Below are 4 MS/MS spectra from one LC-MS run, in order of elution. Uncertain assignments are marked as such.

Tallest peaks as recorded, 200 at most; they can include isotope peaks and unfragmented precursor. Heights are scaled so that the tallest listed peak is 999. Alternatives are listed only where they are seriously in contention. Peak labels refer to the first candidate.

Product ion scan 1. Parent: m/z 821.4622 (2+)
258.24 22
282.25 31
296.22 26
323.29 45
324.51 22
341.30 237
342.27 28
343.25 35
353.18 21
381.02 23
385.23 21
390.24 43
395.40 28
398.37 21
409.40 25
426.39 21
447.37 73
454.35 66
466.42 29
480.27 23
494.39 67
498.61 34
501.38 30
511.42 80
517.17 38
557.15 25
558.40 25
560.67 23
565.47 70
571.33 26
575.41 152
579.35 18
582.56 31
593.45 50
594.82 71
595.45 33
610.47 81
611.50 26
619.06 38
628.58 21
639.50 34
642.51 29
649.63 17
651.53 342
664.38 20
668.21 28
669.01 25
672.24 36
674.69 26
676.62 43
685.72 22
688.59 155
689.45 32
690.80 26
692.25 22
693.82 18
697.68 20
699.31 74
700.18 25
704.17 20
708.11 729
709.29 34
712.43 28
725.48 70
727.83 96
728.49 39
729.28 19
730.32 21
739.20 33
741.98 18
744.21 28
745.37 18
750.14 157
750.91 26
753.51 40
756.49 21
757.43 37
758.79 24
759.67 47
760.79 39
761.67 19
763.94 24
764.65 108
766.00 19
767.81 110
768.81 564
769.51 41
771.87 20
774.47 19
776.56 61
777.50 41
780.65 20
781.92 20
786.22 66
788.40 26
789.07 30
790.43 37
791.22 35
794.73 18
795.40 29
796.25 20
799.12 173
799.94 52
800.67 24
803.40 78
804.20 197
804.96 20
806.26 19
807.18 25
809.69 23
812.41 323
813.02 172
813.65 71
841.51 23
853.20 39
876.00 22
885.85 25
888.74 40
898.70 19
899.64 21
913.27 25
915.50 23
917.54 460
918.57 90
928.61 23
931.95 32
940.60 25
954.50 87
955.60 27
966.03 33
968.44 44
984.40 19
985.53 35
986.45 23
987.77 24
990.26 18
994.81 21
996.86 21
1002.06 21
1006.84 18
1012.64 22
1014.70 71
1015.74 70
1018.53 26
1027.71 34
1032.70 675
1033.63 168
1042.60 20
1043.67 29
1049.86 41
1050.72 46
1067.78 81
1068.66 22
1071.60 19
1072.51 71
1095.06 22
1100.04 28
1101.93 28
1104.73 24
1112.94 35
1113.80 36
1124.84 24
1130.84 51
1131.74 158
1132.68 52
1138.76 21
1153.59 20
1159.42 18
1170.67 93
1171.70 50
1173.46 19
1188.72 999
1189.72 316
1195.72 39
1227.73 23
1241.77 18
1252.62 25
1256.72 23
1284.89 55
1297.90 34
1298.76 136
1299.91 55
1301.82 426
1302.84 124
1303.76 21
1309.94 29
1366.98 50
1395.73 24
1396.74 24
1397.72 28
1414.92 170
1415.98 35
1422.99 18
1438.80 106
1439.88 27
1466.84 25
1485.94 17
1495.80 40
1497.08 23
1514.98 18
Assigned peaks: 447.37 = y3 +NE(+57.02)K | 575.41 = y4 +K | 688.59 = y5 +L | 917.54 = y7 +TQ | 1032.70 = y8 +D | 1131.74 = y9 +V | 1188.72 = y10 +G | 1301.82 = y11 +L | 651.53 = y11^2 | 1414.92 = y12 +L | 708.11 = y12^2 | 764.65 = y13^2 +I | 341.30 = b3 +NIL | 454.35 = b4 +L | 511.42 = b5 +G | 610.47 = b6 +V | 725.48 = b7 +D | 954.50 = b9 +TQ | 1067.78 = b10 +L | 1195.72 = b11 +K | 1309.94 = b12 +N | 558.40 = y4-17 | 899.64 = y7-18 | 1170.67 = y10-18 | 323.29 = b3-18 | 494.39 = b5-17 | 593.45 = b6-17 | 1050.72 = b10-17 | 426.39 = a4 | 812.41 = parent-18^2 | 611.50 = b6 isotope | 689.45 = y5 isotope | 918.57 = y7 isotope | 955.60 = b9 isotope | 1033.63 = y8 isotope | 1068.66 = b10 isotope | 1132.68 = y9 isotope | 1189.72 = y10 isotope | 1302.84 = y11 isotope | 1415.98 = y12 isotope
Peptide candidates: {"NILLGVDTQLKNE(+57.02)K": "40%", "NILLGVDTQLK(+57.02)NEK": "20%", "NILLGVDTQLKNEK(+57.02)": "15%", "something else": "25%"}

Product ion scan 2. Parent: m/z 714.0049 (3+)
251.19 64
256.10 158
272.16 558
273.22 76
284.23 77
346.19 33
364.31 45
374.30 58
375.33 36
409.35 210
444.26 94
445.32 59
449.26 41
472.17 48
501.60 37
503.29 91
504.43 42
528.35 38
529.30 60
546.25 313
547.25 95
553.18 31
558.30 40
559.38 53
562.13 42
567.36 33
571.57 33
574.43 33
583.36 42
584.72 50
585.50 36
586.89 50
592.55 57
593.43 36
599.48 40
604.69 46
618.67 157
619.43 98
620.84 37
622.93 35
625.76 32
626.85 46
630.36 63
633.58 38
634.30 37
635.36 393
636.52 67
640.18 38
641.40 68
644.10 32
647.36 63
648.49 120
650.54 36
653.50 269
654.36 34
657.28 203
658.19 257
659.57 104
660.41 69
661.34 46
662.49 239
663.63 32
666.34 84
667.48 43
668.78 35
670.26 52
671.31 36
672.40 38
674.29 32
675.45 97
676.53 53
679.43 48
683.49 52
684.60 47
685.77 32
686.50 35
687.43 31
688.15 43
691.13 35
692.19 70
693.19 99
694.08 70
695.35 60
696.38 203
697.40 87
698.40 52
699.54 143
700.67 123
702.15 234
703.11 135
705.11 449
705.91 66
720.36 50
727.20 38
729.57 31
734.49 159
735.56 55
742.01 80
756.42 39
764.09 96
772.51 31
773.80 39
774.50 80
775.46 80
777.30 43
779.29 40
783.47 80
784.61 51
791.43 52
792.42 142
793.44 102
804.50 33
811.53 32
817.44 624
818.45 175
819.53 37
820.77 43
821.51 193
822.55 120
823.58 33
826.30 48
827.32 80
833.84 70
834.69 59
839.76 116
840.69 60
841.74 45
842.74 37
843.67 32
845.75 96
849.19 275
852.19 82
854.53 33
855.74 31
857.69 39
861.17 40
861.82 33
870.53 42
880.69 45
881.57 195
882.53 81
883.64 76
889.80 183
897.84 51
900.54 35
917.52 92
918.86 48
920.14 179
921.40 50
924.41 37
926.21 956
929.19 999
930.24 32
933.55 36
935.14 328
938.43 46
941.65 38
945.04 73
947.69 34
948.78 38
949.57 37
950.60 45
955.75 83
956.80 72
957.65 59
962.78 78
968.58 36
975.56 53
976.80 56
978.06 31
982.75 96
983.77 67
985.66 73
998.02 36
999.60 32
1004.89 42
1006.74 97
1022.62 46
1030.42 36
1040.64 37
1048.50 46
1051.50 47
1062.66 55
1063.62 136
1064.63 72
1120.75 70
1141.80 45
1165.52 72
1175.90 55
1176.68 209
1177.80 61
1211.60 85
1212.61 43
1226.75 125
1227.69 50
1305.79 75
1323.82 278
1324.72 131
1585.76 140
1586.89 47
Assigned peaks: 272.16 = y2 +PR | 720.36 = y6 | 817.44 = y7 +P | 409.35 = y7^2 | 975.56 = y9 +GT | 742.01 = y13^2 | 929.19 = y16^2 +C(+57.02)DV | 284.23 = b2 +(+57.02)-LI | 559.38 = b4 +C(+57.02)D | 658.19 = b5 +V | 821.51 = b6 +Y | 1165.52 = b9 +KTD | 1323.82 = b11 +GT | 662.49 = b11^2 | 935.14 = b16^2 | 920.14 = y16-18^2 | 653.50 = b11-18^2 | 926.21 = b16-18^2 | 444.26 = y4 or b3 | 849.19 = y15^2 or b14^2 | 818.45 = y7 isotope | 822.55 = b6 isotope | 1324.72 = b11 isotope
Peptide candidates: {"(+57.02)-LIC(+57.02)DVYKTDGTPFEGDPR": "80%", "something else": "20%"}

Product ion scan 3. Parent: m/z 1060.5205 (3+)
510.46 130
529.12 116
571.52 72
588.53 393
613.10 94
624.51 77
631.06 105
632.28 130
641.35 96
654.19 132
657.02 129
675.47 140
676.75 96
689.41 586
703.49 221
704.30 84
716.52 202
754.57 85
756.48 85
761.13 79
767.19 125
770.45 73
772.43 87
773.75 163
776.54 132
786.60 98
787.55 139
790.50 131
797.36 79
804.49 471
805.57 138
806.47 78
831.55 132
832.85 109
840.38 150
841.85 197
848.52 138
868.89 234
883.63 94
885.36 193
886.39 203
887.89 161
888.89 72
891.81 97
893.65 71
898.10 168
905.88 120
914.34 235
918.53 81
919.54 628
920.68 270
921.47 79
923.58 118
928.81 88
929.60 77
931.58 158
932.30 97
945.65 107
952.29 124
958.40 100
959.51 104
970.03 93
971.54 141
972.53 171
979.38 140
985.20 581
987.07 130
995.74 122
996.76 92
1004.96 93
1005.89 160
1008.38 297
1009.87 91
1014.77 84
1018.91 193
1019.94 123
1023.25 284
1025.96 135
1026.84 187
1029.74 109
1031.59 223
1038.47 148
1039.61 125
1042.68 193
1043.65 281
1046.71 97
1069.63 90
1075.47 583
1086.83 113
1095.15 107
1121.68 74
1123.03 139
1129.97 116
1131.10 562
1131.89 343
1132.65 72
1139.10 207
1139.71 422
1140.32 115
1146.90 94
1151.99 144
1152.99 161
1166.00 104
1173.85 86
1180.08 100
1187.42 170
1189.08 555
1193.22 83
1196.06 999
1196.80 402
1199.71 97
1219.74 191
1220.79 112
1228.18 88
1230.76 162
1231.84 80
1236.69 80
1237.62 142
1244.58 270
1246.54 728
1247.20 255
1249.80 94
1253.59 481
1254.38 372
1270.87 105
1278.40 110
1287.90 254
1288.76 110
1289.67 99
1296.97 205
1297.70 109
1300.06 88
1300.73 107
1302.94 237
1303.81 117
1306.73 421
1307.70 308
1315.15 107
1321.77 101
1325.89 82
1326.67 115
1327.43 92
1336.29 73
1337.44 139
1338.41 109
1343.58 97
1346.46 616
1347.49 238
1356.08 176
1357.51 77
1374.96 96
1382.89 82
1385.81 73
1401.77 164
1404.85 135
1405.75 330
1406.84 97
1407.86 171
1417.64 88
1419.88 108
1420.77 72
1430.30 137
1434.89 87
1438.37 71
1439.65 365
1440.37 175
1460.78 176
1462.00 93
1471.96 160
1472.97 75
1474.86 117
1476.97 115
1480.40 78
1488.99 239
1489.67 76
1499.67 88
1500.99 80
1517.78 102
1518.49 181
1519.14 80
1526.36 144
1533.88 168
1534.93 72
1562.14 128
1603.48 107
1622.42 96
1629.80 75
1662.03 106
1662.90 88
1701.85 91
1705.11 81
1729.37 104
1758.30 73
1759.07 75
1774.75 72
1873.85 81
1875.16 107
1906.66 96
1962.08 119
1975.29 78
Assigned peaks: 588.53 = y6 | 689.41 = y7 +T | 804.49 = y8 +D | 919.54 = y9 +N(+0.98) | 1306.73 = y12 +SYH | 1405.75 = y13 +V | 1026.84 = y18^2 | 1075.47 = y19^2 +P | 1139.10 = y20^2 +K | 1196.06 = y21^2 +L | 1253.59 = y22^2 +D | 1302.94 = y23^2 +V | 1346.46 = y24^2 +S | 1419.88 = y25^2 +F | 1476.97 = y26^2 +N | 985.20 = y26^3 | 675.47 = b6 | 790.50 = b7 +D | 1031.59 = b9 +LK | 1131.10 = b19^2 | 1189.08 = b20^2 +N(+0.98) | 1246.54 = b21^2 +D | 1296.97 = b22^2 +T | 1439.65 = b25^2 +PGM | 1488.99 = b26^2 +V | 1629.80 = y15-17 | 772.43 = b7-18 | 1336.29 = b23-18^2 | 1533.88 = b13 or y27^2 | 805.57 = y8 isotope | 920.68 = y9 isotope | 1307.70 = y12 isotope | 1406.84 = y13 isotope
Peptide candidates: {"INNFSVDLKPNQYQIVSYHN(+0.98)DTPGMVGK": "98%"}
Theoretical neutral mass: 3178.5393 Da; Source protein: D-3-phosphoglycerate dehydrogenase (serA, A0A0H3KDB7)

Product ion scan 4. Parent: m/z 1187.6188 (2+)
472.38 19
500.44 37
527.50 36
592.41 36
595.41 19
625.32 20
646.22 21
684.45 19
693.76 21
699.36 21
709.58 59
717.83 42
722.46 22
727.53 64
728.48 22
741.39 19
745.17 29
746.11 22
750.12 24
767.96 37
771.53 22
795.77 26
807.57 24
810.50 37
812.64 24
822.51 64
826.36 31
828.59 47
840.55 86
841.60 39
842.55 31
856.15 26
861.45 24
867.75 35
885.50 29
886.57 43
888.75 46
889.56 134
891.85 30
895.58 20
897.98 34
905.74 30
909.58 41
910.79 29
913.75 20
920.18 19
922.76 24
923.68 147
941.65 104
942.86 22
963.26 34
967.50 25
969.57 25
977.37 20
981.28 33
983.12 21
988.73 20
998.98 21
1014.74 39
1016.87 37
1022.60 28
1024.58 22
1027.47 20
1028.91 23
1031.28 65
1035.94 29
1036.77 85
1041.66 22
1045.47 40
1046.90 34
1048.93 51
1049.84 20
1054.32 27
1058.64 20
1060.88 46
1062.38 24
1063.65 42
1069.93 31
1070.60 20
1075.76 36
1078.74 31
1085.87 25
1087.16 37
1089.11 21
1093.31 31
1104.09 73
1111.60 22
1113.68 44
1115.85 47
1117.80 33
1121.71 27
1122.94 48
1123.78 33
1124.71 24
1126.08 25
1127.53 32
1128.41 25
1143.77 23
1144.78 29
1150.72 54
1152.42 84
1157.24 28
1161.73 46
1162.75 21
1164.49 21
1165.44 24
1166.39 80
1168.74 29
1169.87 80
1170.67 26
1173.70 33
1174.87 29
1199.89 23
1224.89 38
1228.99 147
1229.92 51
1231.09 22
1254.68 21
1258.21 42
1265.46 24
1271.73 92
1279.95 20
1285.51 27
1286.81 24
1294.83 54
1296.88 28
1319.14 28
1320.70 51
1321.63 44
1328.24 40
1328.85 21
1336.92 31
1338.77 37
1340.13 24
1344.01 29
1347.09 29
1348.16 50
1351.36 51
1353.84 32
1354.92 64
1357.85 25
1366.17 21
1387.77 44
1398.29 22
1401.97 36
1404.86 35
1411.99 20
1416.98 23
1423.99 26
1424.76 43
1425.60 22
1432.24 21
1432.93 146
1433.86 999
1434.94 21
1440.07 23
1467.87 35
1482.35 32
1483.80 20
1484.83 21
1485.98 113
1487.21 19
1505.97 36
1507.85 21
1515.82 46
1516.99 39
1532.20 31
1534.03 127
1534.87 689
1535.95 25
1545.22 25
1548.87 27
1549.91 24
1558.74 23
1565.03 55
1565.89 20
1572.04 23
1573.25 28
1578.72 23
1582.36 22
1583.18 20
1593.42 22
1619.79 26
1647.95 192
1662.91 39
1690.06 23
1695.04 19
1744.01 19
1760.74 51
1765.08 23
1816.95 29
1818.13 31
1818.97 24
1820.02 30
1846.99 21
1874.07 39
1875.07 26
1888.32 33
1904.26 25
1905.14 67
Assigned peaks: 889.56 = y8 | 1036.77 = y9 +F | 1150.72 = y10 +N | 1433.86 = y12 +PW | 1534.87 = y13 +T | 1647.95 = y14 +I | 1905.14 = y17 +SGL | 727.53 = b8 | 840.55 = b9 +I | 941.65 = b10 +T | 1338.77 = b13 +PWN | 1485.98 = b14 +F | 1744.01 = y15-17 | 709.58 = b8-18 | 923.68 = b10-18 | 1467.87 = b14-18 | 812.64 = a9 | 728.48 = b8 isotope | 841.60 = b9 isotope | 1434.94 = y12 isotope | 1535.95 = y13 isotope
Peptide candidates: {"EAIGVSGLITPWNFPTN(+0.98)QTSLK": "65%", "EAIGVSGLITPWNFPTNQ(+0.98)TSLK": "30%"}
Source protein: Putative aldehyde dehydrogenase (SAV2122, Q99SD6)

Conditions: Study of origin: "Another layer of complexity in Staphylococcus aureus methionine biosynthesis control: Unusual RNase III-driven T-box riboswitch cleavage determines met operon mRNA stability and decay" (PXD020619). Organism of origin: Staphylococcus aureus subsp. aureus str. Newman. Sample details: strain: Newman; material: cells; medium: chemically defined medium without methionine; treatment: methionine addition after methionine deprivation; dose: 10 mM methionine; time: 240 min after methionine addition; method: Orbitrap Elite, label-free. Digestion protease: trypsin. How were the ions fragmented? By CID. Fragments were measured at unit resolution, so match them within 0.5 m/z.